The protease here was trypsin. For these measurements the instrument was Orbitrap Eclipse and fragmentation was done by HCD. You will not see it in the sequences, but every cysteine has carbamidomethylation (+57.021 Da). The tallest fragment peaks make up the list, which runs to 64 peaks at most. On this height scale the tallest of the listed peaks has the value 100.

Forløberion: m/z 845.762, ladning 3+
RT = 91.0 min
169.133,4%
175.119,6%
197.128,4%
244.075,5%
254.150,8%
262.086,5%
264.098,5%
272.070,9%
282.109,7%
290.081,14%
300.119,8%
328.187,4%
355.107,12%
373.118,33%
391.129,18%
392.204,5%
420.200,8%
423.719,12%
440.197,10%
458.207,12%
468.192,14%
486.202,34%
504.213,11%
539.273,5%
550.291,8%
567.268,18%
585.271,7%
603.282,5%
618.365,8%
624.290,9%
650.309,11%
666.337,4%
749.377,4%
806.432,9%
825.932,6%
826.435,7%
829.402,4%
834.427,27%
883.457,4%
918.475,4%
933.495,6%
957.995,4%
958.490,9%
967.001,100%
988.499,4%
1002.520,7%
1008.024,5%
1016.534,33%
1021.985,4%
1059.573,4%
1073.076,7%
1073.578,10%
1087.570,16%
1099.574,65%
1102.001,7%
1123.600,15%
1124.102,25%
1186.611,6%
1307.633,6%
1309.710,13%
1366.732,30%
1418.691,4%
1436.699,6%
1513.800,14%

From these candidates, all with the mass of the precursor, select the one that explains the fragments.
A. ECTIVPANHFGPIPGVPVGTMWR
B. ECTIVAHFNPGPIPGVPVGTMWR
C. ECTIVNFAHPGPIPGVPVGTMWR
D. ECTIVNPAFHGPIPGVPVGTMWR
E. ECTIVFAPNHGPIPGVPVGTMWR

A; ECTIVPANHFGPIPGVPVGTMWR. The matched b and y ions number 22 for A, 19 for B, 19 for C, 20 for D and 19 for E.

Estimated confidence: very strong
Ions assigned: 175.119 (y1 +R); 650.309 (y5); 749.377 (y6 +V); 423.719 (y7 2+ +P); 1002.520 (y9 +GV); 1099.574 (y10 +P); 550.291 (y10 2+); 1309.710 (y12 +PI); 1366.732 (y13 +G); 1513.800 (y14 +F); 825.932 (y15 2+ +H); 918.475 (y17 2+ +AN); 967.001 (y18 2+ +P); 1016.534 (y19 2+ +V); 1073.076 (y20 2+ +I); 1123.600 (y21 2+ +T); 290.081 (b2 +EC); 391.129 (b3 +T); 504.213 (b4 +I); 603.282 (b5 +V); 585.271 (b10 2+); 1436.699 (b13 +GPI); 829.402 (y7-NH3); 957.995 (y18-H2O 2+); 958.490 (y18-NH3 2+); 1008.024 (y19-NH3 2+); 272.070 (b2-H2O); 373.118 (b3-H2O); 486.202 (b4-H2O); 1418.691 (b13-H2O); 262.086 (a2); 169.133 (internal VP-CO); 197.128 (internal VP); 254.150 (internal PGV); 420.200 (internal PANH); 567.268 (internal PANHF); 624.290 (internal PANHFG); 826.435 (y15 2+ iso1); 1073.578 (y20 2+ iso1); 1124.102 (y21 2+ iso1)